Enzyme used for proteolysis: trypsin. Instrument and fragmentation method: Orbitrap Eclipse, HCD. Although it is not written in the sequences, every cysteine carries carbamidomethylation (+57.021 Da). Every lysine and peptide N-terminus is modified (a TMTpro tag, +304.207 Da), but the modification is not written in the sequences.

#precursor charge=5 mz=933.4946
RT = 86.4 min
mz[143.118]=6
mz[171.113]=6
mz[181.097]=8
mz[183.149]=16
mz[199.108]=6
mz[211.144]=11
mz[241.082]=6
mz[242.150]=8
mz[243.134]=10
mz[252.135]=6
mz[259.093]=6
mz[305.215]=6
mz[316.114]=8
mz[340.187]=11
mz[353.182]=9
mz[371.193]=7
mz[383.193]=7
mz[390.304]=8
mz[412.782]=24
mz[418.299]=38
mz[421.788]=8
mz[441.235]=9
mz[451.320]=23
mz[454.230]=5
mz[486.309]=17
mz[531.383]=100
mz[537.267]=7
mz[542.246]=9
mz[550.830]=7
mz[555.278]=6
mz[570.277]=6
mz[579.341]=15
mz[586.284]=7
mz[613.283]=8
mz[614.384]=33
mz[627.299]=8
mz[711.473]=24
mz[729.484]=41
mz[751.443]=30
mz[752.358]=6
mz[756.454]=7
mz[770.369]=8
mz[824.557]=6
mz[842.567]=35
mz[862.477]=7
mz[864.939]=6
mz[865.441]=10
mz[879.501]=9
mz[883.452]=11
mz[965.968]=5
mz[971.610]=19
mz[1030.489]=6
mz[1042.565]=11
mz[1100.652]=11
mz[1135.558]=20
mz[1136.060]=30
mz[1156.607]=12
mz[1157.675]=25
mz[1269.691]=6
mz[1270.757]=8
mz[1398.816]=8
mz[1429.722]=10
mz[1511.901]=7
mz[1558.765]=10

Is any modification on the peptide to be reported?
None to report.

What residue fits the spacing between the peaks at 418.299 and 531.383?
The interval measures 113.084 and matches leucine or isoleucine (L/I), residue mass 113.084.

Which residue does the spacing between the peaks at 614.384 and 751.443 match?
Subtraction gives 137.059, which matches the residue mass of histidine (H) (137.059).

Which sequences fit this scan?
IIPTLEEGLQLPSPTATSQLPLESDAVECLNYQHYK [0.99]

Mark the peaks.
ion	m/z
y(1) +K	451.320
y(2) +Y	614.384
y(3) +H	751.443
y(4) +Q	879.501
y(5) +Y	1042.565
y(6) +N	1156.607
y(7) +L	1269.691
y(8) +C	1429.722
y(9) +E	1558.765
y(11)++ +AV	864.939
y(13)++ +SD	965.968
y(14)++ +E	1030.489
y(16)++ +PL	1135.558
b(1) +I	418.299
b(2) +I	531.383
b(4) +PT	729.484
b(5) +L	842.567
b(6) +E	971.610
b(7) +E	1100.652
b(8) +G	1157.675
b(9) +L	1270.757
b(10) +Q	1398.816
b(11) +L	1511.901
y(4)-NH3	862.477
b(4)-H2O	711.473
b(5)-H2O	824.557
a(1)	390.304
internal-GL-CO	143.118
internal-GL	171.113
internal-PT-H2O	181.097
internal-IP-CO	183.149
internal-PT	199.108
internal-IP	211.144
internal-EE-H2O	241.082
internal-LQ	242.150
internal-LE	243.134
internal-EE	259.093
internal-EEG	316.114
internal-PLE	340.187
internal-PTAT	371.193
internal-PSPT	383.193
internal-PTLE	441.235
internal-PSPTA	454.230
internal-PLESD	542.246
internal-PSPTAT	555.278
internal-PTLEE	570.277
internal-PTATSQ	586.284
internal-PLESDA	613.283
internal-PTLEEG	627.299
whole tag	305.215
y(11)++ iso1	865.441
y(16)++ iso1	1136.060